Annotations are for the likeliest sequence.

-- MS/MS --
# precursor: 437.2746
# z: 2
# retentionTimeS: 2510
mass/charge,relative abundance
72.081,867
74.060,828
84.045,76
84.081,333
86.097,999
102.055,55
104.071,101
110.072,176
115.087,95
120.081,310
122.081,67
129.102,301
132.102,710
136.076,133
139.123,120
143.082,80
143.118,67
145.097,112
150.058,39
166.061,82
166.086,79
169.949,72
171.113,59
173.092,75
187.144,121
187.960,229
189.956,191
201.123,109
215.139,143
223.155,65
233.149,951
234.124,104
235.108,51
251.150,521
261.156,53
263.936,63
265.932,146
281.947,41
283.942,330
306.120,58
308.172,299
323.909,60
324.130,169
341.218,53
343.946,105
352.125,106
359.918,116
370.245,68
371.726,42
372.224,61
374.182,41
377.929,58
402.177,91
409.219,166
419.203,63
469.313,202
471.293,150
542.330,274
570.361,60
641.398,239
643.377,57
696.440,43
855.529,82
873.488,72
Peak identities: 72.081: V immonium | 74.060: a1 | 84.081: K-NH3 immonium | 86.097: L/I immonium | 132.102: y1 | 143.118: internal-AV-CO | 145.097: a2 | 171.113: internal-AV | 173.092: b2 | 201.123: internal-VT | 215.139: y2-H2O | 233.149: y2 | 341.218: internal-AVAV | 370.245: internal-AKAV | 371.726: b8^2+ | 372.224: b4 | 471.293: b5 | 542.330: b6 | 641.398: b7
Assignment: TAKAVAVTL 0.99
PTMs: none
Calculated mass: 872.5331 Da
Precursor error: +1.7 ppm
Explained intensity: 53%
Bond coverage: 6 of 8
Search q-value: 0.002
Protein's organism: Homo sapiens
Observed mass: 872.535 Da

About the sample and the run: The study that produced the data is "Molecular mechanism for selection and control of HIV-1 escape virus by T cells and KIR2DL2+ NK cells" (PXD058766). Organisms in this study: Homo sapiens and Human immunodeficiency virus 1. There was no protease digestion in this experiment. What were the spectra measured on? Q Exactive HF.